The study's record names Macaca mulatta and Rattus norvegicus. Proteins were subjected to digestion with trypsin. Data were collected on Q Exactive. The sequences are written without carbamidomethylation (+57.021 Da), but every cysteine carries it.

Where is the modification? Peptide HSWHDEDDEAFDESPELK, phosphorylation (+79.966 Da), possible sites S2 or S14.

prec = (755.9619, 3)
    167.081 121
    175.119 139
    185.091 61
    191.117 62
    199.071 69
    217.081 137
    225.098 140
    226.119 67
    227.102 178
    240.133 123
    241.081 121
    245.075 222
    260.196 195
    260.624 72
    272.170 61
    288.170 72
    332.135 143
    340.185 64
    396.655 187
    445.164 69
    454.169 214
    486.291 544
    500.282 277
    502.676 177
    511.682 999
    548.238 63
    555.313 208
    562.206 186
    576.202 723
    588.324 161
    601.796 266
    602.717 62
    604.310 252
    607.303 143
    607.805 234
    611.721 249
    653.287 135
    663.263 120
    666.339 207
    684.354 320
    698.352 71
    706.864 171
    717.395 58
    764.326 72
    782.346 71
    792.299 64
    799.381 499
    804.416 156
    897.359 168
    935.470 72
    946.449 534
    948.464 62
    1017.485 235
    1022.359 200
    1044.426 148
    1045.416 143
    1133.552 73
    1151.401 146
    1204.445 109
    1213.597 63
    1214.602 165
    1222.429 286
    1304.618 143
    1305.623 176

S14 is the modified position, so the peptide reads HSWHDEDDEAFDES(ph)PELK. S14 accounts for b8++ at 511.682, b9++ at 576.202 and b10 at 1222.429, which S2 cannot do.

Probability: 0.99
Interpreted peaks: {"internal-DE-CO": 217.081, "b2": 225.098, "internal-PE": 227.102, "internal-DE": 245.075, "y2": 260.196, "b5++": 332.135, "internal-PEL": 340.185, "b6++": 396.655, "b7-H2O++": 445.164, "b7++": 454.169, "y4": 486.291, "b8-H2O++": 502.676, "b8++": 511.682, "b4": 548.238, "y5-H3PO4": 555.313, "b9++": 576.202, "b10-H2O++": 602.717, "b10++": 611.721, "y5": 653.287, "b5": 663.263, "y6-H3PO4": 684.354, "y6-H2O": 764.326, "b6": 792.299, "y7-H3PO4": 799.381, "y7": 897.359, "y8-H3PO4": 946.449, "y9-H3PO4": 1017.485, "b8": 1022.359, "y8": 1044.426, "b9": 1151.401, "b10": 1222.429}